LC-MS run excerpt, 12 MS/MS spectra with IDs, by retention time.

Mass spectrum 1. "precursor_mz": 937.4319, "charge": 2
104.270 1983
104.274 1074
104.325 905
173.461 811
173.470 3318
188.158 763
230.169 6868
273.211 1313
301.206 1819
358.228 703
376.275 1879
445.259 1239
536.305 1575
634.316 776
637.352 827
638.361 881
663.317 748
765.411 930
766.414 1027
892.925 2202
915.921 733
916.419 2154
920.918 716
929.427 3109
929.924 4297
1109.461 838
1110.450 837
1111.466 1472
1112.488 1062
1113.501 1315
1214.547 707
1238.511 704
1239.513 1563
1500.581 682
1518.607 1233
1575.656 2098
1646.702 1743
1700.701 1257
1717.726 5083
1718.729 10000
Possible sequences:
- [+229.1629]-AGSGC[+57.0215]TGC[+57.0215]EQTC[+57.0215]K[+229.1629] (0.99)
Bonds covered: 7 of 12 | Source protein: lytic cellulose monooxygenase (C4-dehydrogenating) (CTHT_0022130, G0S408)
Ions assigned:
104.270 1983 ?
104.274 1074 ?
104.325 905 ?
173.461 811 ?
173.470 3318 ?
188.158 763 ?
230.169 6868 cleaved tag
273.211 1313 a1
301.206 1819 b1
358.228 703 b2
376.275 1879 y1
445.259 1239 b3
536.305 1575 y2
634.316 776 ?
637.352 827 y3
638.361 881 ?
663.317 748 ?
765.411 930 y4
766.414 1027 ?
892.925 2202 ?
915.921 733 ?
916.419 2154 ?
920.918 716 ?
929.427 3109 ?
929.924 4297 ?
1109.461 838 b9
1110.450 837 ?
1111.466 1472 ?
1112.488 1062 ?
1113.501 1315 ?
1214.547 707 ?
1238.511 704 ?
1239.513 1563 ?
1500.581 682 ?
1518.607 1233 ?
1575.656 2098 ?
1646.702 1743 ?
1700.701 1257 ?
1717.726 5083 ?
1718.729 10000 ?

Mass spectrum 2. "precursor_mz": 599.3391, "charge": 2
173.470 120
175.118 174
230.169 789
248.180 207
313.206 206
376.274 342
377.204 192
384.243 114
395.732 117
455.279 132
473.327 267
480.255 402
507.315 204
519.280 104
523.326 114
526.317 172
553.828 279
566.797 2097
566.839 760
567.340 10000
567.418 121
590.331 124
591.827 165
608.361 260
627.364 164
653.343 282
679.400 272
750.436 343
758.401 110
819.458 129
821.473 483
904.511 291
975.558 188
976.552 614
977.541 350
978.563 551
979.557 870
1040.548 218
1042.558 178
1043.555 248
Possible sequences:
- [+229.1629]-M[+15.9949]AAATMK[+229.1629] (0.90)
Bonds covered: 6 of 6 | Source protein: aldehyde dehydrogenase (NAD(+)) (CTHT_0024230, G0S5B6)
Ions assigned:
173.470 120 ?
175.118 174 ?
230.169 789 cleaved tag
248.180 207 ?
313.206 206 ?
376.274 342 y1
377.204 192 b1
384.243 114 b2-CH4SO
395.732 117 ?
455.279 132 b3-CH4SO
473.327 267 ?
480.255 402 ?
507.315 204 y2
519.280 104 b3
523.326 114 ?
526.317 172 b4-CH4SO
553.828 279 ?
566.797 2097 ?
566.839 760 ?
567.340 10000 parent-CH4SO++
567.418 121 ?
590.331 124 parent-H2O++
591.827 165 ?
608.361 260 y3
627.364 164 b5-CH4SO
653.343 282 ?
679.400 272 y4
750.436 343 y5
758.401 110 b6-CH4SO
819.458 129 ?
821.473 483 y6
904.511 291 ?
975.558 188 ?
976.552 614 ?
977.541 350 ?
978.563 551 ?
979.557 870 ?
1040.548 218 ?
1042.558 178 ?
1043.555 248 ?

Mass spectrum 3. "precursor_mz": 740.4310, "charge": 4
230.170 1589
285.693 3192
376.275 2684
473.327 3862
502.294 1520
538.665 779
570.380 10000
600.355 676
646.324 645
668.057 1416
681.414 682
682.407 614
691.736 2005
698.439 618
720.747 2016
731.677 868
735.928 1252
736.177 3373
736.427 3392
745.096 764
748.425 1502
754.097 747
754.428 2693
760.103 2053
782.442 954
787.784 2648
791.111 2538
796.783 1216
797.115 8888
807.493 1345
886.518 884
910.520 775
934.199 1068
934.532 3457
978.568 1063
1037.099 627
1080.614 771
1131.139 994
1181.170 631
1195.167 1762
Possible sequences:
- [+229.1629]-AESEK[+229.1629]PVGK[+229.1629]PGSFASTQPPK[+229.1629] (0.99)
Bonds covered: 11 of 19 | Source protein: Aminopeptidase-like protein (CTHT_0065300, G0SG74)
Ions assigned:
230.170 1589 cleaved tag
285.693 3192 y3++
376.275 2684 y1
473.327 3862 y2
502.294 1520 b5++
538.665 779 b9+++
570.380 10000 y3
600.355 676 b7++
646.324 645 b4
668.057 1416 b13+++
681.414 682 y4-NH3
682.407 614 ?
691.736 2005 b14+++
698.439 618 y4
720.747 2016 b15+++
731.677 868 ?
735.928 1252 parent-H2O++++
736.177 3373 parent-NH3++++
736.427 3392 parent-NH3++++ 13C
745.096 764 ?
748.425 1502 ?
754.097 747 ?
754.428 2693 b16+++
760.103 2053 ?
782.442 954 ?
787.784 2648 ?
791.111 2538 ?
796.783 1216 ?
797.115 8888 b17+++
807.493 1345 b9++
886.518 884 y6
910.520 775 ?
934.199 1068 ?
934.532 3457 ?
978.568 1063 y15++
1037.099 627 b14++
1080.614 771 b15++
1131.139 994 b16++
1181.170 631 ?
1195.167 1762 b17++

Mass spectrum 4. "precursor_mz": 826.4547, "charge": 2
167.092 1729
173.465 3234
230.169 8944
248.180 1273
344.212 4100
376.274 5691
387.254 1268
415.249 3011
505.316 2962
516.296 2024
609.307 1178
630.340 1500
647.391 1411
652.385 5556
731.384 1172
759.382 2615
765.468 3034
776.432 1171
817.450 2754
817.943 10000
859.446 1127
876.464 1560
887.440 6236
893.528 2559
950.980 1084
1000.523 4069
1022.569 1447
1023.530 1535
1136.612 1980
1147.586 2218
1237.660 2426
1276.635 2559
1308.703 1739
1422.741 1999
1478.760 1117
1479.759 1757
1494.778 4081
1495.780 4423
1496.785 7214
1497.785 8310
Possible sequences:
- [+229.1629]-NATNEQIFEK[+229.1629] (0.99)
Bonds covered: 9 of 9 | Source protein: Phosphatidylserine decarboxylase proenzyme 2 (PSD2, G0SDP0)
Ions assigned:
167.092 1729 ?
173.465 3234 ?
230.169 8944 cleaved tag
248.180 1273 ?
344.212 4100 b1
376.274 5691 y1
387.254 1268 a2
415.249 3011 b2
505.316 2962 y2
516.296 2024 b3
609.307 1178 ?
630.340 1500 b4
647.391 1411 ?
652.385 5556 y3
731.384 1172 a5
759.382 2615 b5
765.468 3034 y4
776.432 1171 ?
817.450 2754 parent-H2O++
817.943 10000 parent-NH3++
859.446 1127 a6
876.464 1560 ?
887.440 6236 b6
893.528 2559 y5
950.980 1084 ?
1000.523 4069 b7
1022.569 1447 y6
1023.530 1535 ?
1136.612 1980 y7
1147.586 2218 b8
1237.660 2426 y8
1276.635 2559 b9
1308.703 1739 y9
1422.741 1999 ?
1478.760 1117 ?
1479.759 1757 ?
1494.778 4081 ?
1495.780 4423 ?
1496.785 7214 ?
1497.785 8310 ?

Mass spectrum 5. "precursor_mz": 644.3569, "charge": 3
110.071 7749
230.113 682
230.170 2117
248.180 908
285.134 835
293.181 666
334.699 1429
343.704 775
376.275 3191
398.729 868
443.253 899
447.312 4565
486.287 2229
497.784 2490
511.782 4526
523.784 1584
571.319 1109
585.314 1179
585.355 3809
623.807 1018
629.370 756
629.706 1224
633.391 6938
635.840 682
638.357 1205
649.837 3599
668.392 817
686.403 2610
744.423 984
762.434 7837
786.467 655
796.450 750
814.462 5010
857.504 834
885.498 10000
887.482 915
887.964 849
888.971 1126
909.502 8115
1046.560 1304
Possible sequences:
- [+229.1629]-ANAVTQAHFEWAK[+229.1629] (0.99)
Bonds covered: 10 of 12 | Source protein: AAA+ ATPase domain-containing protein (CTHT_0001590, G0RZ38)
Ions assigned:
110.071 7749 Imm-H
230.113 682 TQ internal
230.170 2117 cleaved tag
248.180 908 ?
285.134 835 HF internal
293.181 666 ?
334.699 1429 ?
343.704 775 ?
376.275 3191 y1
398.729 868 ?
443.253 899 ?
447.312 4565 y2
486.287 2229 b3
497.784 2490 ?
511.782 4526 b8++
523.784 1584 y6++
571.319 1109 ?
585.314 1179 b9++
585.355 3809 b4
623.807 1018 ?
629.370 756 ?
629.706 1224 ?
633.391 6938 y3
635.840 682 ?
638.357 1205 parent-H2O+++
649.837 3599 b10++
668.392 817 b5-H2O
686.403 2610 b5
744.423 984 y4-H2O
762.434 7837 y4
786.467 655 a6
796.450 750 b6-H2O
814.462 5010 b6
857.504 834 a7
885.498 10000 b7
887.482 915 ?
887.964 849 ?
888.971 1126 ?
909.502 8115 y5
1046.560 1304 y6

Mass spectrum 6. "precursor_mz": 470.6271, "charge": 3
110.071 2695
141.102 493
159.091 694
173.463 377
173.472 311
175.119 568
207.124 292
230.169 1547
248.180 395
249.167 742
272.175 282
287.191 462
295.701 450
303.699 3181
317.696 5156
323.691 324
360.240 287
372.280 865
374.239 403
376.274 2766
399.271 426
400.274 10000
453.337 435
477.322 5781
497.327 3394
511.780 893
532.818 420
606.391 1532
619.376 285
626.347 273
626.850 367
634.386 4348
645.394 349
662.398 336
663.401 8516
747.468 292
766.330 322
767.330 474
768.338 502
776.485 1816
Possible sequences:
- [+229.1629]-GLPHIWTK[+229.1629] (0.99)
Bonds covered: 7 of 7 | Source protein: CENP-V/GFA domain-containing protein (CTHT_0049730, G0SBC4)
Ions assigned:
110.071 2695 Imm-H
141.102 493 ?
159.091 694 Imm-W
173.463 377 ?
173.472 311 ?
175.119 568 ?
207.124 292 ?
230.169 1547 cleaved tag
248.180 395 ?
249.167 742 ?
272.175 282 ?
287.191 462 b1
295.701 450 ?
303.699 3181 ?
317.696 5156 b4++
323.691 324 y3-NH3++
360.240 287 ?
372.280 865 a2
374.239 403 b5++
376.274 2766 y1
399.271 426 ?
400.274 10000 b2
453.337 435 ?
477.322 5781 y2
497.327 3394 b3
511.780 893 ?
532.818 420 ?
606.391 1532 a4
619.376 285 ?
626.347 273 ?
626.850 367 ?
634.386 4348 b4
645.394 349 y3-H2O
662.398 336 ?
663.401 8516 y3
747.468 292 b5
766.330 322 ?
767.330 474 ?
768.338 502 ?
776.485 1816 y4

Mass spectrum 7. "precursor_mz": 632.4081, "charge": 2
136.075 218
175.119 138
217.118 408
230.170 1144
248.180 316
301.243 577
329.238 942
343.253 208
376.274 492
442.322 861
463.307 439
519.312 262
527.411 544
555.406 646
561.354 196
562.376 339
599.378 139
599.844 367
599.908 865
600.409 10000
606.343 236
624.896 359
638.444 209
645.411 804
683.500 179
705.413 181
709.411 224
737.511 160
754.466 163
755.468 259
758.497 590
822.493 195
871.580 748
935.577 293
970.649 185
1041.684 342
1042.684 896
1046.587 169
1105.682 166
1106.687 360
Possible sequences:
- [+229.1629]-VLIM[+15.9949]VSK[+229.1629] (0.99)
Bonds covered: 6 of 6 | Source protein: Formyltetrahydrofolate deformylase-like protein (CTHT_0010500, G0S0M1)
Ions assigned:
136.075 218 ?
175.119 138 ?
217.118 408 ?
230.170 1144 cleaved tag
248.180 316 ?
301.243 577 a1
329.238 942 b1
343.253 208 ?
376.274 492 y1
442.322 861 b2
463.307 439 y2
519.312 262 ?
527.411 544 a3
555.406 646 b3
561.354 196 ?
562.376 339 y3
599.378 139 ?
599.844 367 ?
599.908 865 ?
600.409 10000 parent-CH4SO++
606.343 236 ?
624.896 359 ?
638.444 209 b4-CH4SO
645.411 804 y4-CH4SO
683.500 179 ?
705.413 181 ?
709.411 224 y4
737.511 160 b5-CH4SO
754.466 163 ?
755.468 259 ?
758.497 590 y5-CH4SO
822.493 195 y5
871.580 748 y6-CH4SO
935.577 293 y6
970.649 185 ?
1041.684 342 ?
1042.684 896 ?
1046.587 169 ?
1105.682 166 ?
1106.687 360 ?

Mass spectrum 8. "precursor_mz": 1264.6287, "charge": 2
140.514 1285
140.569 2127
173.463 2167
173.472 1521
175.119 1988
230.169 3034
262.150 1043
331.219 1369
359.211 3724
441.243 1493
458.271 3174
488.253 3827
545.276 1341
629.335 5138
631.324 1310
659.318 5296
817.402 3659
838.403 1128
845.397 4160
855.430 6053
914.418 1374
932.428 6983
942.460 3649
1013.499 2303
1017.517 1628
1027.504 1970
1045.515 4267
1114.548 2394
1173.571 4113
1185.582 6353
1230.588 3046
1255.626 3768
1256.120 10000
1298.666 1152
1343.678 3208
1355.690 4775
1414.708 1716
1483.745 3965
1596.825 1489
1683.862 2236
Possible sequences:
- [+229.1629]-EEGNWSIQGIATASPEGNPVSR (0.99)
Bonds covered: 18 of 21 | Source protein: Probable aspartate--tRNA ligase, cytoplasmic (CTHT_0014660, G0S1S7)
Ions assigned:
140.514 1285 ?
140.569 2127 ?
173.463 2167 ?
173.472 1521 ?
175.119 1988 y1
230.169 3034 cleaved tag
262.150 1043 y2
331.219 1369 a1
359.211 3724 b1
441.243 1493 y4-NH3
458.271 3174 y4
488.253 3827 b2
545.276 1341 b3
629.335 5138 y6
631.324 1310 a4
659.318 5296 b4
817.402 3659 a5
838.403 1128 y8-NH3
845.397 4160 b5
855.430 6053 y8
914.418 1374 b6-H2O
932.428 6983 b6
942.460 3649 y9
1013.499 2303 y10
1017.517 1628 a7
1027.504 1970 b7-H2O
1045.515 4267 b7
1114.548 2394 y11
1173.571 4113 b8
1185.582 6353 y12
1230.588 3046 b9
1255.626 3768 parent-H2O++
1256.120 10000 parent-NH3++
1298.666 1152 y13
1343.678 3208 b10
1355.690 4775 y14
1414.708 1716 b11
1483.745 3965 y15
1596.825 1489 y16
1683.862 2236 y17

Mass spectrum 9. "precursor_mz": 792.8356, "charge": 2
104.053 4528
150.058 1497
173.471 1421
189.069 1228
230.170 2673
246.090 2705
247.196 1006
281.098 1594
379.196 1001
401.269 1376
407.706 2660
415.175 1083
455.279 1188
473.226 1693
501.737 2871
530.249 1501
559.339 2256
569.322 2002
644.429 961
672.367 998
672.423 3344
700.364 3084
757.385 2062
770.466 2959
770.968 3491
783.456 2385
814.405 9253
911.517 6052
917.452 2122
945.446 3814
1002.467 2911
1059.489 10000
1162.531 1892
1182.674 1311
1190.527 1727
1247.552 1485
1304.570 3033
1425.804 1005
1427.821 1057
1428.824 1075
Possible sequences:
- [+229.1629]-GPAGGMGGMGGMGGMM (0.99)
Bonds covered: 12 of 15 | Source protein: Mitochondrial heat shock protein 60-like protein (CTHT_0006080, G0RYB3)
Ions assigned:
104.053 4528 Imm-M
150.058 1497 y1
173.471 1421 ?
189.069 1228 GM internal
230.170 2673 cleaved tag
246.090 2705 GGM internal
247.196 1006 ?
281.098 1594 y2
379.196 1001 ?
401.269 1376 ?
407.706 2660 ?
415.175 1083 ?
455.279 1188 b3
473.226 1693 ?
501.737 2871 ?
530.249 1501 ?
559.339 2256 ?
569.322 2002 b5
644.429 961 ?
672.367 998 a6
672.423 3344 ?
700.364 3084 b6
757.385 2062 b7
770.466 2959 ?
770.968 3491 ?
783.456 2385 ?
814.405 9253 b8
911.517 6052 ?
917.452 2122 a9
945.446 3814 b9
1002.467 2911 b10
1059.489 10000 b11
1162.531 1892 a12
1182.674 1311 ?
1190.527 1727 b12
1247.552 1485 b13
1304.570 3033 b14
1425.804 1005 ?
1427.821 1057 ?
1428.824 1075 ?

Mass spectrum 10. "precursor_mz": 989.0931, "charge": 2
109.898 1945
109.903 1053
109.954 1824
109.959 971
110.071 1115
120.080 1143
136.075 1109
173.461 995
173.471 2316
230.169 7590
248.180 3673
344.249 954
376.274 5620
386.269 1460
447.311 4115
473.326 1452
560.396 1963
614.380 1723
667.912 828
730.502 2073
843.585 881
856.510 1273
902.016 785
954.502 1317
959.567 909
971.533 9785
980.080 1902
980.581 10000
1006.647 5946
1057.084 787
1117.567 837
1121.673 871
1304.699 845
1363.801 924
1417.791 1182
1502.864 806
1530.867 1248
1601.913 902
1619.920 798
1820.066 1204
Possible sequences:
- [+229.1629]-RVELEDYIGLIAK[+229.1629] (0.99)
Bonds covered: 10 of 12 | Source protein: Fimbrin (CTHT_0045270, G0S9B9)
Ions assigned:
109.898 1945 ?
109.903 1053 ?
109.954 1824 ?
109.959 971 ?
110.071 1115 ?
120.080 1143 ?
136.075 1109 Imm-Y
173.461 995 ?
173.471 2316 ?
230.169 7590 cleaved tag
248.180 3673 ?
344.249 954 ?
376.274 5620 y1
386.269 1460 b1
447.311 4115 y2
473.326 1452 ?
560.396 1963 y3
614.380 1723 b3
667.912 828 ?
730.502 2073 y5
843.585 881 y6
856.510 1273 b5
902.016 785 ?
954.502 1317 b6-NH3
959.567 909 ?
971.533 9785 b6
980.080 1902 parent-H2O++
980.581 10000 parent-NH3++
1006.647 5946 y7
1057.084 787 ?
1117.567 837 b7-NH3
1121.673 871 y8
1304.699 845 b9
1363.801 924 y10
1417.791 1182 b10
1502.864 806 a11
1530.867 1248 b11
1601.913 902 b12
1619.920 798 ?
1820.066 1204 ?

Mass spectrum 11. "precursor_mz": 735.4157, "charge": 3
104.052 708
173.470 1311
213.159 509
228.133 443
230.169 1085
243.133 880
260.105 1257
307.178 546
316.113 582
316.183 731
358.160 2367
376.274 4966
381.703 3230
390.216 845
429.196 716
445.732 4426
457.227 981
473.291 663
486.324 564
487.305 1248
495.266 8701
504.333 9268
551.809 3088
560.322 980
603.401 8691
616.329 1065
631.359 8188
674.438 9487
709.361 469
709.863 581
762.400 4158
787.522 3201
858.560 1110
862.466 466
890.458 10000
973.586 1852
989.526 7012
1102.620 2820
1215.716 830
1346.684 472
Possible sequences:
- [+229.1629]-TAASAMQVLEDALAVQK[+229.1629] (0.99)
Bonds covered: 14 of 16 | Source protein: 3-methyl-2-oxobutanoate hydroxymethyltransferase (CTHT_0040620, G0SA12)
Ions assigned:
104.052 708 Imm-M
173.470 1311 ?
213.159 509 VL internal
228.133 443 QV internal
230.169 1085 cleaved tag
243.133 880 LE internal
260.105 1257 MQ internal
307.178 546 ?
316.113 582 EDA internal
316.183 731 ?
358.160 2367 LED internal
376.274 4966 y1
381.703 3230 ?
390.216 845 ?
429.196 716 LEDA internal
445.732 4426 ?
457.227 981 VLED internal
473.291 663 b3
486.324 564 y2-H2O
487.305 1248 ?
495.266 8701 ?
504.333 9268 y2
551.809 3088 ?
560.322 980 b4
603.401 8691 y3
616.329 1065 ?
631.359 8188 b5
674.438 9487 y4
709.361 469 ?
709.863 581 ?
762.400 4158 b6
787.522 3201 y5
858.560 1110 y6
862.466 466 a7
890.458 10000 b7
973.586 1852 y7
989.526 7012 b8
1102.620 2820 b9
1215.716 830 y9
1346.684 472 b11

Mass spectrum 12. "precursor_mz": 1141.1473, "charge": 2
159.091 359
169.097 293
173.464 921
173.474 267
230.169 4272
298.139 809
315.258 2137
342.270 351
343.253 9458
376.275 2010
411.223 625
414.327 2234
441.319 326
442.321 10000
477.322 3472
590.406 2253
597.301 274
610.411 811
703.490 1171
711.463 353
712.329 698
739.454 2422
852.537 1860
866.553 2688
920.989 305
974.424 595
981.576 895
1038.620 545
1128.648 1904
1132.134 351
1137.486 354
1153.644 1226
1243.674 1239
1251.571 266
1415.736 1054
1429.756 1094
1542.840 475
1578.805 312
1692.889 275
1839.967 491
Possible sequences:
- [+229.1629]-LVPAELWDFDYLITK[+229.1629] (0.99)
Bonds covered: 13 of 14 | Source protein: glutamate--tRNA ligase (CTHT_0024950, G0S5P0)
Ions assigned:
159.091 359 Imm-W
169.097 293 PA internal
173.464 921 ?
173.474 267 ?
230.169 4272 cleaved tag
298.139 809 PAE internal
315.258 2137 a1
342.270 351 ?
343.253 9458 b1
376.275 2010 y1
411.223 625 PAEL internal
414.327 2234 a2
441.319 326 ?
442.321 10000 b2
477.322 3472 y2
590.406 2253 y3
597.301 274 PAELW internal
610.411 811 b4
703.490 1171 y4
711.463 353 a5
712.329 698 PAELWD internal
739.454 2422 b5
852.537 1860 b6
866.553 2688 y5
920.989 305 ?
974.424 595 ?
981.576 895 y6
1038.620 545 b7
1128.648 1904 y7
1132.134 351 parent-H2O++
1137.486 354 ?
1153.644 1226 b8
1243.674 1239 y8
1251.571 266 ?
1415.736 1054 b10
1429.756 1094 y9
1542.840 475 y10
1578.805 312 b11
1692.889 275 ?
1839.967 491 y13

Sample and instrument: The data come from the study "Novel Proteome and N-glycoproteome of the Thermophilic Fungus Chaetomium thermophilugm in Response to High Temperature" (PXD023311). Organism of origin: Thermochaetoides thermophila. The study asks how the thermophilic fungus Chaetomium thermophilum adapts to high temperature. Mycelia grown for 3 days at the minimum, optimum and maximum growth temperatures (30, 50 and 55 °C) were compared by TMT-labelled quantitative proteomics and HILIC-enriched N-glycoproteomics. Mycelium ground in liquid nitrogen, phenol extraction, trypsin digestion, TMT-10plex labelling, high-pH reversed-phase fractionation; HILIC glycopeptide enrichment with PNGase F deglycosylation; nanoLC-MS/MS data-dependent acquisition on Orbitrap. Sample conditions: strain: CGMCC 3.17990; material: mycelium; medium: CCM medium; time: 3 days growth; temperature: 30, 50 and 55 °C mixed in one TMT set; fraction: 12. The digest was prepared with trypsin. MS/MS on Q Exactive Plus, fragmentation by HCD.